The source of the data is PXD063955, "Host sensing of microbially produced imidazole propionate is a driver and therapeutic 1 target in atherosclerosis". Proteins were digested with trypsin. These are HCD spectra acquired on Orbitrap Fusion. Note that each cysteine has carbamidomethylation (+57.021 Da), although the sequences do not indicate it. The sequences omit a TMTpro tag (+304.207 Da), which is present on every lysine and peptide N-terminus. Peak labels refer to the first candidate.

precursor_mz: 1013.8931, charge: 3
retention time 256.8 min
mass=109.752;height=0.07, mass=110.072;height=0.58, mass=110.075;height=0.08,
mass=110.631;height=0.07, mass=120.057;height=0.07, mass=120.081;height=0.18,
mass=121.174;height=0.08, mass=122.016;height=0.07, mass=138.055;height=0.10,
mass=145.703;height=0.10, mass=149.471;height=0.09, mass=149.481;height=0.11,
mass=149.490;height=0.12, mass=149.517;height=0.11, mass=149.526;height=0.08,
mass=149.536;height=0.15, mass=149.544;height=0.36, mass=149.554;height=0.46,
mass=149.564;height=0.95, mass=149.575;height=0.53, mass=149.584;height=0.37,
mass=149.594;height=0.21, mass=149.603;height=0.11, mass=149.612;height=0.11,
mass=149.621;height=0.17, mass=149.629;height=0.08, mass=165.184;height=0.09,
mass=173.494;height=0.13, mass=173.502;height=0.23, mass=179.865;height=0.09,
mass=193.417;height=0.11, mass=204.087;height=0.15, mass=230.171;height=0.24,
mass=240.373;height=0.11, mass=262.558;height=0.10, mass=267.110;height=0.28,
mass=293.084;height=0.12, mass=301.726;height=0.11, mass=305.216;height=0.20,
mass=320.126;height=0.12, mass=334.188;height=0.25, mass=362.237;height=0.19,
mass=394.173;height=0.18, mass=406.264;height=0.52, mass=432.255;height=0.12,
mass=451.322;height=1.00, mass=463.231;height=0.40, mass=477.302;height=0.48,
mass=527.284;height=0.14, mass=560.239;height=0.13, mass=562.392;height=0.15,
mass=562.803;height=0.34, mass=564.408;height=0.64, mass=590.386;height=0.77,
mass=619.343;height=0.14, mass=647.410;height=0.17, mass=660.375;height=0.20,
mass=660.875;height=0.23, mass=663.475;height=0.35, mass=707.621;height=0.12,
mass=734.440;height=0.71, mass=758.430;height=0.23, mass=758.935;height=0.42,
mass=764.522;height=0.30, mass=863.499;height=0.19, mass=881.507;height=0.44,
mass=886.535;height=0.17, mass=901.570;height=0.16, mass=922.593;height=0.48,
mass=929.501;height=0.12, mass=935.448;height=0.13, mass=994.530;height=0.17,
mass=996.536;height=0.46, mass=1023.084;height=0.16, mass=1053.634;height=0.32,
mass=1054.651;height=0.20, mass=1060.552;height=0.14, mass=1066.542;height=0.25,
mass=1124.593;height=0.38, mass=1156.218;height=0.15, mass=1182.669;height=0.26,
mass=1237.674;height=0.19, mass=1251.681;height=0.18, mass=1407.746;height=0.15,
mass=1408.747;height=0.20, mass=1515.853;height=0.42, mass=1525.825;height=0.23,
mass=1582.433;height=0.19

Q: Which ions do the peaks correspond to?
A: 110.072: immonium H, 120.081: immonium F, 267.110: internal HE, 305.216: whole tag, 320.126: internal FN(+0.98)G, 334.188: internal PVH, 406.264: b1, 451.322: y1, 463.231: internal PVHE, 477.302: b2, 562.392: a3, 564.408: y2, 590.386: b3, 647.410: b4, 660.375: y9 2+, 660.875: y9 2+ 13C, 663.475: y3, 734.440: b5, 758.430: y11 2+, 764.522: y4, 863.499: b6-H2O, 881.507: b6, 922.593: y6, 929.501: b16 2+, 996.536: b7, 1053.634: y7, 1124.593: b9, 1182.669: y8, 1237.674: b10, 1407.746: b12-H2O, 1408.747: b12-NH3, 1515.853: y11

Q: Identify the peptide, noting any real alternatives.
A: TAIGSFN(+0.98)GALSTVPVHEMGTTVIK
Reliability: high

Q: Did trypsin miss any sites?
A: No.

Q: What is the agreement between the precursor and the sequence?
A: theoretical_mz=1013.8942; error=-1.1 ppm.

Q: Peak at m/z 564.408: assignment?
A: Identity of m/z 564.408: y2 - the last 2 residues (IK), charge 1+.

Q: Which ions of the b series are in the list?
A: b1, b2, b3, b4, b5, b6, b7, b9, b10 and b16.